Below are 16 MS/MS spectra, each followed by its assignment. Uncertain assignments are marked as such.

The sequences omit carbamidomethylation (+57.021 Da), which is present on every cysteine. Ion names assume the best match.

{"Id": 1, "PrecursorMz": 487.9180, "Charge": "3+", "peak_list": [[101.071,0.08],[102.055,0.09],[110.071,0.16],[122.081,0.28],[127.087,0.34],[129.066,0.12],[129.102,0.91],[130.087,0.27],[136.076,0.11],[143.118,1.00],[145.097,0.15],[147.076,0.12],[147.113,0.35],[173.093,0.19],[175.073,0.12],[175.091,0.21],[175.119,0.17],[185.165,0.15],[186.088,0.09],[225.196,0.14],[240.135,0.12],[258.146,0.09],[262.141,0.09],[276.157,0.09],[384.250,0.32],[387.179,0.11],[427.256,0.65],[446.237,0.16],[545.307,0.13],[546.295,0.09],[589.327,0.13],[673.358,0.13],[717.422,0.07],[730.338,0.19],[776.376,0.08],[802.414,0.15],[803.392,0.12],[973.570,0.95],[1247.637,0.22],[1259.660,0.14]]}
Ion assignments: 129.102 y1-H2O; 147.113 y1; 130.087 y1-NH3; 175.091 a2; 1259.660 y11; 258.146 y2-H2O; 102.055 E immonium; 276.157 y2
Leading candidate: AMNAAENEVKKEK
Confidence in the match: fairly high
Modifications: none | Elemental formula: C60H104N18O22S | Explained intensity: 24% | Backbone bonds with an ion: 3 of 12 | From protein: Sphingolipid C4-hydroxylase SUR2 (SUR2, P38992)

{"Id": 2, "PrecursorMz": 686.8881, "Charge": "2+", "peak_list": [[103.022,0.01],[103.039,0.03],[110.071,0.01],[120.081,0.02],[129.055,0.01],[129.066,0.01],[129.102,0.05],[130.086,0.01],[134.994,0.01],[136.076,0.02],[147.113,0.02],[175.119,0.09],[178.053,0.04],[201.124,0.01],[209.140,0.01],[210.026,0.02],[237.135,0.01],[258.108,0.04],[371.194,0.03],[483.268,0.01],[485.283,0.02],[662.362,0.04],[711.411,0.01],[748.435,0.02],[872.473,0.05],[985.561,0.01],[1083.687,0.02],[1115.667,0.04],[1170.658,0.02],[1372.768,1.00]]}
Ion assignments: 1372.768 parent; 175.119 y1; 872.473 y8-NH3; 1115.667 y10; 662.362 y6; 258.108 b3; 371.194 b4; 136.076 Y immonium; 985.561 y9-NH3; 711.411 b7; 129.066 b2
Leading candidate: AGELIARPGAYVR
Confidence in the match: fairly high
Modifications: none | Elemental formula: C61H101N19O17 | Explained intensity: 78% | Backbone bonds with an ion: 5 of 12 | From protein: Probable metalloprotease ARX1 (ARX1, Q03862)

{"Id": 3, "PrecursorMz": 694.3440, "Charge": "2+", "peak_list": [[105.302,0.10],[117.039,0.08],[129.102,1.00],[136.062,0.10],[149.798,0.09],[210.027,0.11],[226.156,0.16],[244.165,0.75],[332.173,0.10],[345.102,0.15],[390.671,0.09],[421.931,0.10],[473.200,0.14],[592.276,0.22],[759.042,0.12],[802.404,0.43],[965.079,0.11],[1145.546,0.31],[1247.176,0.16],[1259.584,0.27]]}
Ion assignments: 129.102 y1-H2O; 244.165 y2; 802.404 y7; 1145.546 y10; 1259.584 y11; 226.156 y2-H2O; 345.102 internal-NDD; 473.200 b4
Leading candidate: KNDDITTNNQPK
Confidence in the match: fairly high
Modifications: none | Elemental formula: C56H94N18O23 | Explained intensity: 70% | Backbone bonds with an ion: 5 of 11 | From protein: Protein SVP26 (SVP26, P38869)

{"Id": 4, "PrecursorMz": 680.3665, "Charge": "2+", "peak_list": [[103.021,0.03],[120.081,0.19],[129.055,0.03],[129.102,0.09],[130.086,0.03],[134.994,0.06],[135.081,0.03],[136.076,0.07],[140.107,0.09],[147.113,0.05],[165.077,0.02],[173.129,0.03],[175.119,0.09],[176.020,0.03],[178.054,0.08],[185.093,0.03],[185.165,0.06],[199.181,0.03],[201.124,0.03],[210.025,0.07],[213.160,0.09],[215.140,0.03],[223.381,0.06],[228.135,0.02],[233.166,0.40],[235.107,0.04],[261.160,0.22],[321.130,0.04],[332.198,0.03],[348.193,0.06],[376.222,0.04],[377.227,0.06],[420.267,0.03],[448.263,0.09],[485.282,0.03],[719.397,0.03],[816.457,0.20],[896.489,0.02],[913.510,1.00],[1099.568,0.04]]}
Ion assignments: 913.510 y8; 233.166 a2; 261.160 b2; 816.457 y7; 120.081 F immonium; 175.119 y1; 1099.568 y10; 215.140 internal-TL; 332.198 b3; 719.397 y6; 896.489 y8-NH3
Leading candidate: FIADPPTTTLQR
Confidence in the match: high
Modifications: none | Elemental formula: C61H98N16O19 | Explained intensity: 62% | Backbone bonds with an ion: 6 of 11 | From protein: GPI ethanolamine phosphate transferase 3 (GPI13, Q07830)

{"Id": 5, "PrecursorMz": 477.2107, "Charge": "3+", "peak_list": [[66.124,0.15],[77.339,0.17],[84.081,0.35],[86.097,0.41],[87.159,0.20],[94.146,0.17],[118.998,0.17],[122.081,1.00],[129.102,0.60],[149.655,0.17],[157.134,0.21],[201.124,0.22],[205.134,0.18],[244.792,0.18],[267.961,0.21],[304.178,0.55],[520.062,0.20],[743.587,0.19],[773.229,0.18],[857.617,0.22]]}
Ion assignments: 84.081 K-NH3 immonium
Leading candidate: KCPGGTATM[+15.9949]DGYR
Confidence in the match: low

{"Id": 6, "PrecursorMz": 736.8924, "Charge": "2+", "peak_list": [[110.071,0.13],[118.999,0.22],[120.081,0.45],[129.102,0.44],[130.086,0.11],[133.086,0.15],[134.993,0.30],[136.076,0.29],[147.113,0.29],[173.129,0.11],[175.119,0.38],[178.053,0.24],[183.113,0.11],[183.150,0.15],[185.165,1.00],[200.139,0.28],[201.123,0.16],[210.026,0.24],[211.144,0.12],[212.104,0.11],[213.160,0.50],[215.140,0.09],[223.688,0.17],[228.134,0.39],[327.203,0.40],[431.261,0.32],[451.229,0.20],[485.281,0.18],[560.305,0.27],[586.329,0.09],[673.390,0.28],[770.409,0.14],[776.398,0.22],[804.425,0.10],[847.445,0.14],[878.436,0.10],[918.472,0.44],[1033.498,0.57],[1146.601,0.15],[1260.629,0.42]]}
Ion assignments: 185.165 a2; 1033.498 y9; 213.160 b2; 129.102 y1-H2O; 918.472 y8; 1260.629 y11; 327.203 b3; 228.134 internal-IN; 431.261 y4; 147.113 y1; 673.390 y6; 200.139 internal-IN-CO; 560.305 y5; 451.229 y8-NH3^2; 130.086 y1-NH3; 804.425 y7
Leading candidate: VINLDNMIEGNIK
Confidence in the match: high
Modifications: none | Elemental formula: C63H109N17O21S | Explained intensity: 58% | Backbone bonds with an ion: 9 of 12 | From protein: Putative uridine kinase DAS2 (DAS2, Q12084)

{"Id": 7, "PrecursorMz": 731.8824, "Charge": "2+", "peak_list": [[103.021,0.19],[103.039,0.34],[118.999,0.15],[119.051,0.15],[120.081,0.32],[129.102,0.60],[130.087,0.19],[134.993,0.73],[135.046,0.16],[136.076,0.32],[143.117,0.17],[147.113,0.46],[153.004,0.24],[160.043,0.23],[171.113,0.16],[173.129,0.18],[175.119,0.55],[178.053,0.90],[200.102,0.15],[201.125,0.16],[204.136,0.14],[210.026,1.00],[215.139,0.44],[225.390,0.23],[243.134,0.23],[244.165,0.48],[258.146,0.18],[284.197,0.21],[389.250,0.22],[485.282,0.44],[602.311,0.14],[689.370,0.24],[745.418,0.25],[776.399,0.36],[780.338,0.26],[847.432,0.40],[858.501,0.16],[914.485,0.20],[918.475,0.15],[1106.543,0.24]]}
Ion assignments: 175.119 y1; 215.139 a2; 745.418 y6; 243.134 b2; 389.250 y3; 858.501 y7; 602.311 y10-NH3^2
Leading candidate: IENTM[+15.9949]LENITLR
Confidence in the match: fairly high
Modifications: oxidation on M5 | Elemental formula: C61H107N17O22S | Explained intensity: 16% | Backbone bonds with an ion: 5 of 11 | From protein: DNA-directed RNA polymerase II subunit RPB1 (RPO21, P04050)

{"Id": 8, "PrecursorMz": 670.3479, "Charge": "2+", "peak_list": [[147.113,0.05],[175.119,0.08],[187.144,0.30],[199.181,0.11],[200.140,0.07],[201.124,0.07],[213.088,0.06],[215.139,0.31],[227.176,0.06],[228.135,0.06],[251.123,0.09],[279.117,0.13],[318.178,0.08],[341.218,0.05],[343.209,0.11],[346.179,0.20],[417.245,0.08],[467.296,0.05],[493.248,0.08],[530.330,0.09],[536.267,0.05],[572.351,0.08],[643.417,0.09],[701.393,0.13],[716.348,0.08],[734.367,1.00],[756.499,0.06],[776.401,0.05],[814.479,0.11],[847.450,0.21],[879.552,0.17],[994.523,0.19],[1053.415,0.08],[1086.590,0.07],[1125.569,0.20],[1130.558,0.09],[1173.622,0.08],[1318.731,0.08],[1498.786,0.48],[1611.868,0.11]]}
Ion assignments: 734.367 y7; 215.139 b2; 187.144 a2; 847.450 y8; 1125.569 y10; 346.179 b3; 994.523 y9; 279.117 internal-MF; 251.123 internal-MF-CO; 493.248 b4; 536.267 y5; 147.113 y1
Leading candidate: TLMFIPTSTNSK
Confidence in the match: high
Modifications: none | Elemental formula: C59H98N14O19S | Explained intensity: 50% | Backbone bonds with an ion: 6 of 11 | From protein: RNA polymerase-associated protein LEO1 (LEO1, P38439)

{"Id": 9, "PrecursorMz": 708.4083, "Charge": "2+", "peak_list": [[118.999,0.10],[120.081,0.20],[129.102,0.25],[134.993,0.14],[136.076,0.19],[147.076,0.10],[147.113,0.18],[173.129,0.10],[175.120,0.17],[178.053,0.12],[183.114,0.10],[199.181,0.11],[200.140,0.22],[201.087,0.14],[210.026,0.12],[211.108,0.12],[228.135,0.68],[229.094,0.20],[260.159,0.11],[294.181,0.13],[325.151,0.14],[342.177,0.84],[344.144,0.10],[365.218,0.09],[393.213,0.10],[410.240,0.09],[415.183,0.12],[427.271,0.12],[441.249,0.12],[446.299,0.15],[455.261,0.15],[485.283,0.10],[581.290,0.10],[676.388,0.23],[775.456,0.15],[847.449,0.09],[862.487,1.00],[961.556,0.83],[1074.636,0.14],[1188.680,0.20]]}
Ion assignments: 862.487 y8; 342.177 b3; 961.556 y9; 228.135 b2; 129.102 y1-H2O; 676.388 y6; 200.140 a2; 1188.680 y11; 229.094 internal-NN; 147.113 y1; 446.299 y4; 455.261 b4; 775.456 y7; 325.151 b3-NH3; 1074.636 y10; 211.108 b2-NH3; 441.249 internal-NNLV
Leading candidate: INNLVSVTESIVK
Confidence in the match: high
Modifications: none | Elemental formula: C62H110N16O21 | Explained intensity: 67% | Backbone bonds with an ion: 8 of 12 | From protein: CCA tRNA nucleotidyltransferase, mitochondrial (CCA1, P21269)

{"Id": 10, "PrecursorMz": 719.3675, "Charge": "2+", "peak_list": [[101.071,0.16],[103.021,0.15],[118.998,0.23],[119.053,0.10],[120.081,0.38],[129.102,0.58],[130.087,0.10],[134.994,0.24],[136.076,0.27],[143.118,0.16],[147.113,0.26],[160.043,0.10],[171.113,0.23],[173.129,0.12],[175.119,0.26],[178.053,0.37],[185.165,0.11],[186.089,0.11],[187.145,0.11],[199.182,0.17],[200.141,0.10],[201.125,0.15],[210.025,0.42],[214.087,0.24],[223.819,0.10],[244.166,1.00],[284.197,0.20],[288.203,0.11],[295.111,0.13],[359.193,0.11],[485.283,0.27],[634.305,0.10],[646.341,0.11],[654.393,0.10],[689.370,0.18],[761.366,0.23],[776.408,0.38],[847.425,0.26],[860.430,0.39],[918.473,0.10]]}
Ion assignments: 244.166 y2; 129.102 y1-H2O; 860.430 y8; 120.081 F immonium; 147.113 y1; 761.366 y7; 171.113 b2; 284.197 b3; 143.118 a2; 359.193 y3; 646.341 y6; 130.087 y1-NH3
Leading candidate: GLIFM[+15.9949]VDSTVDPK
Confidence in the match: high
Modifications: oxidation on M5 | Elemental formula: C64H104N14O21S | Explained intensity: 42% | Backbone bonds with an ion: 8 of 12 | From protein: Signal recognition particle receptor subunit beta (SRP102, P36057)

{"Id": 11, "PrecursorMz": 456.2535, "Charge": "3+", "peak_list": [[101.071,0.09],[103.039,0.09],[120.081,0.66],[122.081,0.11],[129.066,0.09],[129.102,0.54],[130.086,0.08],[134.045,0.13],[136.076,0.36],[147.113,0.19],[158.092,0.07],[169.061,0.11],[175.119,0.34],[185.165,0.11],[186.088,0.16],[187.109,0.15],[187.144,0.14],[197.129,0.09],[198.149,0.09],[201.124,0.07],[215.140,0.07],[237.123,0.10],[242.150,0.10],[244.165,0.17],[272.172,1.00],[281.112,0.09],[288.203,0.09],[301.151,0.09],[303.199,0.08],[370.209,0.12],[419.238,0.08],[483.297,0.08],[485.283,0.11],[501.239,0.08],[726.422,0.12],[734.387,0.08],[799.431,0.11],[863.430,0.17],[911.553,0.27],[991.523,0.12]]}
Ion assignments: 272.172 y2; 175.119 y1; 370.209 b3; 242.150 b2; 101.071 Q immonium; 501.239 y4; 483.297 b4; 158.092 y1-NH3
Leading candidate: IQQLVNAVNDPR
Confidence in the match: high
Modifications: none | Elemental formula: C58H99N19O19 | Explained intensity: 28% | Backbone bonds with an ion: 6 of 11 | From protein: Exportin-T (LOS1, P33418)

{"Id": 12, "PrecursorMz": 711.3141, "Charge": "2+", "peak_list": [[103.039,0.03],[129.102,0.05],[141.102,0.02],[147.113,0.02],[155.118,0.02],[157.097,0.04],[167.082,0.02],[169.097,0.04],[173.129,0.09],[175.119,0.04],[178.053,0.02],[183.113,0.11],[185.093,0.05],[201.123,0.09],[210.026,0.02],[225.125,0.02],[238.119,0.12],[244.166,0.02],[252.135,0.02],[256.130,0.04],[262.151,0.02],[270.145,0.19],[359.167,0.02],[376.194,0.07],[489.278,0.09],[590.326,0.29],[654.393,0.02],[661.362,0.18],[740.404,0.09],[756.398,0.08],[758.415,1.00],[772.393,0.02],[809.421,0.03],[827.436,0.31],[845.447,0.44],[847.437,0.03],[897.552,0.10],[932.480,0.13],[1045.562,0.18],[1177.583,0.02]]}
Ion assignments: 758.415 y6; 661.362 y5; 740.404 y6-H2O; 129.102 y1-H2O; 147.113 y1
Leading candidate: SM[+15.9949]DQEGPEKEQK
Confidence in the match: low
Next best: DGGGGTGGERSGGNSR with an M+1 precursor - very low
Another sequence also explains some of the peaks.

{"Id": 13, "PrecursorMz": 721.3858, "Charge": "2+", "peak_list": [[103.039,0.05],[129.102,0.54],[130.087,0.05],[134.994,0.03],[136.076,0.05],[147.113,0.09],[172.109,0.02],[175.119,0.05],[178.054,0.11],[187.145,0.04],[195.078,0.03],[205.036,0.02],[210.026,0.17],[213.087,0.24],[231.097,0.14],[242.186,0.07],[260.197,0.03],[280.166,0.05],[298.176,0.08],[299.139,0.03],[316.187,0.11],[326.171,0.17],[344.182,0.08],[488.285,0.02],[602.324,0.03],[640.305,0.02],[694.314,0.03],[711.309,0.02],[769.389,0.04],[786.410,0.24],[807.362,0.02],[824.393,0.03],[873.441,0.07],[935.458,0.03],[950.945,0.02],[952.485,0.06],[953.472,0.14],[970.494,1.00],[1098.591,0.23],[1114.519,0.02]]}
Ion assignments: 970.494 y9; 129.102 y1-H2O; 786.410 y7; 213.087 b2-H2O; 1098.591 y10; 326.171 b3-H2O; 953.472 y9-NH3; 231.097 b2; 316.187 a3; 147.113 y1; 344.182 b3; 873.441 y8; 242.186 y2-H2O; 952.485 y9-H2O; 130.087 y1-NH3; 769.389 y7-NH3; 602.324 y5; 260.197 y2; 640.305 internal-PSNNNL; 488.285 y4
Leading candidate: [+42.0106]-STIKPSPSNNNLK
Confidence in the match: high
Modifications: acetylation on the N-terminus | Elemental formula: C61H104N18O22 | Explained intensity: 79% | Backbone bonds with an ion: 9 of 12 | From protein: Ceramide synthase LAC1 (LAC1, P28496)

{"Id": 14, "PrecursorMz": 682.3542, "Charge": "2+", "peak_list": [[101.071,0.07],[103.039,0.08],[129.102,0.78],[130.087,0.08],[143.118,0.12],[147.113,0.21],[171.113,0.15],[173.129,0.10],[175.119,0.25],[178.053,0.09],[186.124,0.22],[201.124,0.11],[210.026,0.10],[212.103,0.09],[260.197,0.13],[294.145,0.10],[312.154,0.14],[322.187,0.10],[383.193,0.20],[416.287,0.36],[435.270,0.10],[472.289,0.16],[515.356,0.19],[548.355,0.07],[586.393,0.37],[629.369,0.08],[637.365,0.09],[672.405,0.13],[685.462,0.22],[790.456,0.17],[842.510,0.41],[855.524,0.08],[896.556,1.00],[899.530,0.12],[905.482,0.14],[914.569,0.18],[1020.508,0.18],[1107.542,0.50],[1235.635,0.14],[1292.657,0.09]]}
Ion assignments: 1107.542 y9; 175.119 y1; 1020.508 y8; 790.456 y6; 905.482 y7; 1235.635 y10; 322.187 y2; 435.270 y3; 1292.657 y11; 548.355 y4; 101.071 a2
Leading candidate: AGKSDDNQLLFR
Confidence in the match: high
Modifications: none | Elemental formula: C58H94N18O20 | Explained intensity: 23% | Backbone bonds with an ion: 10 of 11 | From protein: Endoplasmic reticulum transmembrane helix translocase (SPF1, P39986)

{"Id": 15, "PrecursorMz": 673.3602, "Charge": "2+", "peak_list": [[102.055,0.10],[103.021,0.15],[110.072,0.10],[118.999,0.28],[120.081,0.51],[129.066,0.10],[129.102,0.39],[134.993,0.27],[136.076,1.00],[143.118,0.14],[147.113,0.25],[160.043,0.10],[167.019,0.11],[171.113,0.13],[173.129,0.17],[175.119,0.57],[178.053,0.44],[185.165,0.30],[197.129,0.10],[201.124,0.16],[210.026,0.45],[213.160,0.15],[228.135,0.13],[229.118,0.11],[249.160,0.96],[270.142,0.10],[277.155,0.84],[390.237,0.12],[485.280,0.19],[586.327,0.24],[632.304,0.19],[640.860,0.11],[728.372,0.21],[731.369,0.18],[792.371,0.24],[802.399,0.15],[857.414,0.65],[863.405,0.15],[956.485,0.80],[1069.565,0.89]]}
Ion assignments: 136.076 Y immonium; 249.160 a2; 1069.565 y8; 277.155 b2; 956.485 y7; 857.414 y6; 175.119 y1; 185.165 internal-IV-CO; 728.372 y5; 201.124 internal-VE-CO; 213.160 internal-IV; 228.135 internal-NL; 390.237 b3; 229.118 internal-VE; 102.055 E immonium
Leading candidate: YLIVENLYYR
Confidence in the match: high
Modifications: none | Elemental formula: C65H96N14O17 | Explained intensity: 57% | Backbone bonds with an ion: 5 of 9 | From protein: Cargo-transport protein YPP1 (YPP1, P46951)

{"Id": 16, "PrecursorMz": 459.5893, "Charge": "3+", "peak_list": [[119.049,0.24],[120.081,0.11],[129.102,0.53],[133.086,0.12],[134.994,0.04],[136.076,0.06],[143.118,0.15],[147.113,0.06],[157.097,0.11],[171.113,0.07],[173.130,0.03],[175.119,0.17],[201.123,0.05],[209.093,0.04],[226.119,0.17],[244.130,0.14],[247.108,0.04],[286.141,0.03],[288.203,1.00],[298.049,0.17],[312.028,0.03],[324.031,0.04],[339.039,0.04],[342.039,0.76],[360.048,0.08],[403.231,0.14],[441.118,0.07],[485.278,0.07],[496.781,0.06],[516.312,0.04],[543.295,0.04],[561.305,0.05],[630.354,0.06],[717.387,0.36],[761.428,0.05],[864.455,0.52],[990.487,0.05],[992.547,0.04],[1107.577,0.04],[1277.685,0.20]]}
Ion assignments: 288.203 y2; 129.102 a2; 1277.685 y11; 226.119 b3-H2O; 175.119 y1; 244.130 b3; 157.097 b2; 120.081 F immonium
Leading candidate: VGSKDIDLFNLR
Confidence in the match: fairly high
Modifications: none | Elemental formula: C61H101N17O19 | Explained intensity: 40% | Backbone bonds with an ion: 5 of 11 | From protein: Putative zinc metalloproteinase YIL108W (YIL108W, P40483)

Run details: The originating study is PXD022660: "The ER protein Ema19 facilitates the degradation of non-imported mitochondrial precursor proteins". Species listed for the study: Chlamydomonas reinhardtii and Saccharomyces cerevisiae. The study asks how the ER membrane protein Ema19 affects the fate of mitochondrial precursor proteins that fail to be imported in yeast. Proteolytic enzyme: trypsin. Data acquired on Q Exactive HF. Peaks come from MaxQuant's processed lists, in which most multiply charged fragments are given as 1+.